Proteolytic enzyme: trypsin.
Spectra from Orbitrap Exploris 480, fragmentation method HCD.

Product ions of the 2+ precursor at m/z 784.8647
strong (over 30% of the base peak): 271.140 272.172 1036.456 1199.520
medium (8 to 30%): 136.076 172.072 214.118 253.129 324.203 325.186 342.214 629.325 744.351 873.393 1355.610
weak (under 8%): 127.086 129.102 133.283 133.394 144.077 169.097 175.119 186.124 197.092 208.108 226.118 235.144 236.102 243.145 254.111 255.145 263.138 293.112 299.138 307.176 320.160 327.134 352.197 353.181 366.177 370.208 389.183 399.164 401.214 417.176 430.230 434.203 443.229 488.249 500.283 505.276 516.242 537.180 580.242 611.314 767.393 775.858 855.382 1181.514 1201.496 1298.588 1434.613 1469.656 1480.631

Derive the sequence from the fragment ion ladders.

For the precursor at m/z 784.8647 in charge state 2+, the neutral mass is 1567.715 Da.

y ladder, starting at 19.018 for water plus a proton, read from the C-terminus:
y1 175.119: +156.101 = R
y2 272.172: +97.053 = P
y3 401.214: +129.042 = E
y4 500.283: +99.069 = V
y5 629.325: +129.042 = E
y6 744.351: +115.026 = D
y7 873.393: +129.042 = E
y8 1036.456: +163.063 = Y
y9 1199.520: +163.064 = Y
y10 1298.588: +99.068 = V
y11 1355.610: +57.022 = G
y12 1469.656: +114.046 = N
Beyond the last y ion, up to the whole peptide (MH+): 99.07 = V

The b ions, taken from the N-terminus, build up from a proton (1.007):
b2 214.118: +213.111 = perhaps G + R, or N + V (order unknown)
b3 271.140: +57.022 = G
b4 370.208: +99.068 = V

Peptide: VNGVYYEDEVEPR | calculated mass: 1567.715 Da.

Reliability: high
Annotation: 136.076 (Imm-Y), 144.077 (internal-NG-CO), 172.072 (internal-NG), 175.119 (y1), 186.124 (a2), 197.092 (b2-NH3), 214.118 (b2), 235.144 (internal-VY-CO), 243.145 (a3), 253.129 (b3-H2O), 254.111 (b3-NH3), 255.145 (y2-NH3), 263.138 (internal-VY), 271.140 (b3), 272.172 (y2), 293.112 (internal-YE), 299.138 (internal-YY-CO), 320.160 (internal-GVY), 327.134 (internal-YY), 342.214 (a4), 352.197 (b4-H2O), 353.181 (b4-NH3), 370.208 (b4), 401.214 (y3), 434.203 (internal-NGVY), 500.283 (y4), 516.242 (b5-NH3), 537.180 (internal-YEDE), 611.314 (y5-H2O), 629.325 (y5), 744.351 (y6), 775.858 (precursor-H2O 2+), 855.382 (y7-H2O), 873.393 (y7), 1036.456 (y8), 1181.514 (y9-H2O), 1199.520 (y9), 1298.588 (y10), 1355.610 (y11), 1469.656 (y12)